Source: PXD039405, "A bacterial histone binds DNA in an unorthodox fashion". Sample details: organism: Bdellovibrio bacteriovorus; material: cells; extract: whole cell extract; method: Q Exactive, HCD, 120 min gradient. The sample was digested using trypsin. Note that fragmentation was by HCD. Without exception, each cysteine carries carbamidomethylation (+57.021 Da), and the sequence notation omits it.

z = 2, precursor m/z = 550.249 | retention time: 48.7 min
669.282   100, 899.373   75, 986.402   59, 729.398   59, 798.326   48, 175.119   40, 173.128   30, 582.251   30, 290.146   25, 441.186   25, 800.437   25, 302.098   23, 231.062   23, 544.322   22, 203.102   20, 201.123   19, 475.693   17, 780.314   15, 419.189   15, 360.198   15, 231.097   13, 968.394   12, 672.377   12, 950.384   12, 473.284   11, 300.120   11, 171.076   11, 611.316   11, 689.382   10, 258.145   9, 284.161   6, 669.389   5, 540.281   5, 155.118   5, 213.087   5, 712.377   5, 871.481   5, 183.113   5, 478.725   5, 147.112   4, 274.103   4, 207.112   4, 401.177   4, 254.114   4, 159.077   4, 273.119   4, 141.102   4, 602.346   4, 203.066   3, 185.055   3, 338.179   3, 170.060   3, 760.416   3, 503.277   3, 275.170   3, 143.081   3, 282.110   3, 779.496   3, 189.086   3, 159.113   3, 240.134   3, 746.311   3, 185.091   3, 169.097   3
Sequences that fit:
  LSTESYEDR, probability 99%
Taxon: Bdellovibrio bacteriovorus
Neutral mass: 1098.483 Da
Residues whose order the peaks leave open: none
Assignments:
669.282   100 (y5), 899.373   75 (y7), 986.402   59 (y8), 729.398   59 (none), 798.326   48 (y6), 175.119   40 (y1), 173.128   30 (a2), 582.251   30 (y4), 290.146   25 (y2), 441.186   25 (y7-H2O 2+), 800.437   25 (none), 302.098   23 (none), 231.062   23 (none), 544.322   22 (none), 203.102   20 (internal TE-CO), 201.123   19 (b2), 475.693   17 (none), 780.314   15 (y6-H2O), 419.189   15 (y3), 360.198   15 (none), 231.097   13 (internal TE), 968.394   12 (y8-H2O), 672.377   12 (none), 950.384   12 (none), 473.284   11 (none), 300.120   11 (none), 171.076   11 (internal ST-H2O), 611.316   11 (none), 689.382   10 (none), 258.145   9 (none), 284.161   6 (b3-H2O), 669.389   5 (none), 540.281   5 (none), 155.118   5 (none), 213.087   5 (internal TE-H2O), 712.377   5 (none), 871.481   5 (none), 183.113   5 (b2-H2O), 478.725   5 (none), 147.112   4 (none), 274.103   4 (none), 207.112   4 (none), 401.177   4 (y3-H2O), 254.114   4 (none), 159.077   4 (none), 273.119   4 (y2-NH3), 141.102   4 (none), 602.346   4 (none), 203.066   3 (none), 185.055   3 (none), 338.179   3 (none), 170.060   3 (none), 760.416   3 (none), 503.277   3 (none), 275.170   3 (none), 143.081   3 (none), 282.110   3 (none), 779.496   3 (none), 189.086   3 (internal ST), 159.113   3 (none), 240.134   3 (none), 746.311   3 (none), 185.091   3 (none), 169.097   3 (none)